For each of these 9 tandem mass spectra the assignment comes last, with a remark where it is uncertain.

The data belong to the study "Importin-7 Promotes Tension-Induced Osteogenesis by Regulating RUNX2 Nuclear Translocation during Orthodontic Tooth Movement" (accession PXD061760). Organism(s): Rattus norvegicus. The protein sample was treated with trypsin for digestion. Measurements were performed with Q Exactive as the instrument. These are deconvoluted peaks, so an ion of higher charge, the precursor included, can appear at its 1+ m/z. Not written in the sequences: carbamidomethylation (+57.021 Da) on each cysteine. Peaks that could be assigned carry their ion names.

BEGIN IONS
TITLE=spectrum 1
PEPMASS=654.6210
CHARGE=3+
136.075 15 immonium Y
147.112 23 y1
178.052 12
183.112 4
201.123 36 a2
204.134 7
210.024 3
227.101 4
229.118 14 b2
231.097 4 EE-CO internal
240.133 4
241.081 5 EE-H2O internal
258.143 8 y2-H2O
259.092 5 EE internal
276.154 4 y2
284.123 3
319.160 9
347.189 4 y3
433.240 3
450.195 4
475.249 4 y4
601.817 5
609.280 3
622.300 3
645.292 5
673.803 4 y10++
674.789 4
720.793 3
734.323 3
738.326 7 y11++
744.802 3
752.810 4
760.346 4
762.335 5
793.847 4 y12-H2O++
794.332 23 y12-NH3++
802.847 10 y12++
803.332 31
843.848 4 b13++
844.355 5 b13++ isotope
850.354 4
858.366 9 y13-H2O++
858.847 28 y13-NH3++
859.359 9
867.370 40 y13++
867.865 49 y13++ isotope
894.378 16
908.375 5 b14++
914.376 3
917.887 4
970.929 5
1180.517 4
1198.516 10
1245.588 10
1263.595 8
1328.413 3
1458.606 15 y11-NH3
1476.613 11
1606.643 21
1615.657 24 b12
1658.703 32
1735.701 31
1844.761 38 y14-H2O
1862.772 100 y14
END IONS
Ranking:
1. VEEEEERCQYLQAEK with a sodium ion in place of a proton (+21.982 Da); the site is not settled: fairly confident, 90%
Neutral mass: 1960.841 Da

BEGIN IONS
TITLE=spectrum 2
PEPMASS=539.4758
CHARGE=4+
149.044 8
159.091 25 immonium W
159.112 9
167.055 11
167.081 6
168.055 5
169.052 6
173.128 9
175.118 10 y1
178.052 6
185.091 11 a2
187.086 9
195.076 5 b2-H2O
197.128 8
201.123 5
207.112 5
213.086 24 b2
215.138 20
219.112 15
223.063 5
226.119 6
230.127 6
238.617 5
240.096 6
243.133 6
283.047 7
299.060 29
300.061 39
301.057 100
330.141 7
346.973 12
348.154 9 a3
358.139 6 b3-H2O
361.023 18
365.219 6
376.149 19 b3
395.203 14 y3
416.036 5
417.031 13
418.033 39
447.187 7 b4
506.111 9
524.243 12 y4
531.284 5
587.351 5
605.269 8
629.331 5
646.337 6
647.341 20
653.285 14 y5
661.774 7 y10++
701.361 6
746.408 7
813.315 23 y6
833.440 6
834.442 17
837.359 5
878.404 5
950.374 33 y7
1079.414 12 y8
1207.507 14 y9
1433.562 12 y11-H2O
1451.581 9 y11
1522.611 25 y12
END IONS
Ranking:
1. [Delta:H(2)C(2)]-EGYAWAEDKEHCEEYGR: fairly confident, 85%
Error: -0.4 ppm
Neutral mass: 2153.874 Da

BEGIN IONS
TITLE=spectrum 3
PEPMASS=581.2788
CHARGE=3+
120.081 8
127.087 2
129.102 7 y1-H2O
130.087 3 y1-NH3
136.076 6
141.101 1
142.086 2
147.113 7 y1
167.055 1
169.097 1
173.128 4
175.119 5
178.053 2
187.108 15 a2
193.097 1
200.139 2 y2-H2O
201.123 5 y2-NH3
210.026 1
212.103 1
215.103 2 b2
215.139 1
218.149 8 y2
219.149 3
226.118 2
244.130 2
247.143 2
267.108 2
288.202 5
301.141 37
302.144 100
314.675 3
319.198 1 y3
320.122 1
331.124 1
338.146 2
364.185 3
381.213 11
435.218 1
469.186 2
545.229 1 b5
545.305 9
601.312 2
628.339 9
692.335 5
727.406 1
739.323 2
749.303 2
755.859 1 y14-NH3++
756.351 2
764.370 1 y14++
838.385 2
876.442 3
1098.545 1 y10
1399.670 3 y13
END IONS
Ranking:
1. DVQDSVTVSNEVQTAK plus a sodium ion in place of a proton (+21.982 Da), site not determined: tentative, 40%
Neutral mass: 1740.815 Da

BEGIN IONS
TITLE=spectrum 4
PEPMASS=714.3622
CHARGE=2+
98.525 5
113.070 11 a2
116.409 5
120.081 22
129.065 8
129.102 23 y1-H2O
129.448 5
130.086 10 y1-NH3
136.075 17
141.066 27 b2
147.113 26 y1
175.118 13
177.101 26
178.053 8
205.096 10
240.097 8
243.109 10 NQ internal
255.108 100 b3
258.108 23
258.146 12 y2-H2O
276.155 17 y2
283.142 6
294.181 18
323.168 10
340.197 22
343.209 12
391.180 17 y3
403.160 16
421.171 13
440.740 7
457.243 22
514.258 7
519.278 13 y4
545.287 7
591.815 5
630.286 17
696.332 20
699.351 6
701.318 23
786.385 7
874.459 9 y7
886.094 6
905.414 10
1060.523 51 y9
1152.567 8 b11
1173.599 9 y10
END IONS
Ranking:
1. [Delta:H(2)C(2)]-GGNLGENQIKDEK: fairly confident, 85%
Error: +3.2 ppm
Neutral mass: 1426.710 Da

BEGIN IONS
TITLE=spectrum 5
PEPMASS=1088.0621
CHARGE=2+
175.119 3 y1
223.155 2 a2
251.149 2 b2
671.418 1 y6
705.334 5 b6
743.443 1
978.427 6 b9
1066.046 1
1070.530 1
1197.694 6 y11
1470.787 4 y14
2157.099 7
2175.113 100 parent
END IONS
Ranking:
1. HILGFDTGDAVLNEAAQILR + a sodium ion in place of a proton (+21.982 Da) (site open): tentative, 40%
Neutral mass: 2174.110 Da

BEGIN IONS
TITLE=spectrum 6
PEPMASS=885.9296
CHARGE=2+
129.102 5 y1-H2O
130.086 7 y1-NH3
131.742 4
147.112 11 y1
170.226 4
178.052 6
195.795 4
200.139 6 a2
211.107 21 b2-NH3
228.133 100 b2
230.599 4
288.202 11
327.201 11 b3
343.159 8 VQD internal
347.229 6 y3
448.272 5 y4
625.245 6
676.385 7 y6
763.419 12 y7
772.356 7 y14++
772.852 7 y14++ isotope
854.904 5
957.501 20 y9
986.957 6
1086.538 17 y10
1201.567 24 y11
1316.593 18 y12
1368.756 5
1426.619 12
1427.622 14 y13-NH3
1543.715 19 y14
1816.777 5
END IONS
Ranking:
1. VQVQDN[Deamidated]EGHSVETTVK: confident, 99%
Error: +0.8 ppm
Neutral mass: 1769.845 Da

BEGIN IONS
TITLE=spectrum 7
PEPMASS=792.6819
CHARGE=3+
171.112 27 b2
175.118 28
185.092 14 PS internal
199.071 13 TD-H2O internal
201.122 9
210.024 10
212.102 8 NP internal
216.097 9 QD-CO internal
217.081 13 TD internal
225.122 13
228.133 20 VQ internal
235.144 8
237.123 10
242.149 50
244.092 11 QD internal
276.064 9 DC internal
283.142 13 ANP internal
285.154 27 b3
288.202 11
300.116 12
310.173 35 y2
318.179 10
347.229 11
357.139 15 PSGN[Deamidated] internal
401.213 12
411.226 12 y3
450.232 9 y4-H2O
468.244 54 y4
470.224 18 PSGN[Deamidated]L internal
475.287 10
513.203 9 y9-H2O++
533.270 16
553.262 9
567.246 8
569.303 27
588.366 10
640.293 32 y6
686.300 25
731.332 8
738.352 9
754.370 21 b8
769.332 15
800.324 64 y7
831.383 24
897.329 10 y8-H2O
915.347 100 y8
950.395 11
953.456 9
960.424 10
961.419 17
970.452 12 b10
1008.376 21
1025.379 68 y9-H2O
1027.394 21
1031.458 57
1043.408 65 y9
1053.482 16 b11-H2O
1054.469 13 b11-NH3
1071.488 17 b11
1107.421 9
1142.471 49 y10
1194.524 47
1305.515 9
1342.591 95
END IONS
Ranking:
1. VANPSGN[Deamidated]LTDTYVQDCGDGTYK: leaning, 70%
2. VAN[Deamidated]PSGNLTDTYVQDCGDGTYK: doubtful, 15%
The doubt is over which residue is modified.
Neutral mass: 2375.024 Da

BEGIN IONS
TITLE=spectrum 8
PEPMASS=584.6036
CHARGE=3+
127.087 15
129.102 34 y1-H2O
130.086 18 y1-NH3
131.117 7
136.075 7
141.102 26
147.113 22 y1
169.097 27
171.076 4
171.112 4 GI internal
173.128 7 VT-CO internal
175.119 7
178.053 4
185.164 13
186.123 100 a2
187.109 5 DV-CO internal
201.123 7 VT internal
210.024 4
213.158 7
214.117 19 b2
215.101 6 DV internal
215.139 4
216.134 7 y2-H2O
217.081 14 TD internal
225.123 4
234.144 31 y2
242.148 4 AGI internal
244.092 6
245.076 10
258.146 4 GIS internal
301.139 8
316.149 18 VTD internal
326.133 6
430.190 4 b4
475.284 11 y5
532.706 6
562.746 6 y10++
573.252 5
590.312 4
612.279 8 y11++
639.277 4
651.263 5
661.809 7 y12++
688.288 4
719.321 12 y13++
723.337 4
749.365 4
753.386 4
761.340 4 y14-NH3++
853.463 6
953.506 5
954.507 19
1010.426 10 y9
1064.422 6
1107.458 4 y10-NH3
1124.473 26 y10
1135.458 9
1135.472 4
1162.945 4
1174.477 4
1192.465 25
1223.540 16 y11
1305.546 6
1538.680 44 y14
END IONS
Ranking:
1. NVTDVVNTCHDAGISK and a sodium ion in place of a proton (+21.982 Da), position not fixed by the fragments: fairly confident, 90%
Neutral mass: 1750.789 Da

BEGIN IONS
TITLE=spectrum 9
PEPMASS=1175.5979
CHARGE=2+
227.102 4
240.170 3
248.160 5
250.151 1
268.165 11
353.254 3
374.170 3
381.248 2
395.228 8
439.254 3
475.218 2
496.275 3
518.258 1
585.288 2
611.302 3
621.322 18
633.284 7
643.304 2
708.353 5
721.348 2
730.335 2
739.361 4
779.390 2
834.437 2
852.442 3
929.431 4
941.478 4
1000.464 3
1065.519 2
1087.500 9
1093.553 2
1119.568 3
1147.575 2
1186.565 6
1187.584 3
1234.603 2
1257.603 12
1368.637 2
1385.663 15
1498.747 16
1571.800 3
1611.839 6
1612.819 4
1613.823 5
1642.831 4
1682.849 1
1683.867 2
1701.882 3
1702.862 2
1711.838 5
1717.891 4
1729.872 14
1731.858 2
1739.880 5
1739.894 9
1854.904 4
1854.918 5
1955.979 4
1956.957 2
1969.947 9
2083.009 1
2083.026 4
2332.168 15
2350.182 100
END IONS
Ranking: unassigned
Neutral mass: 2349.181 Da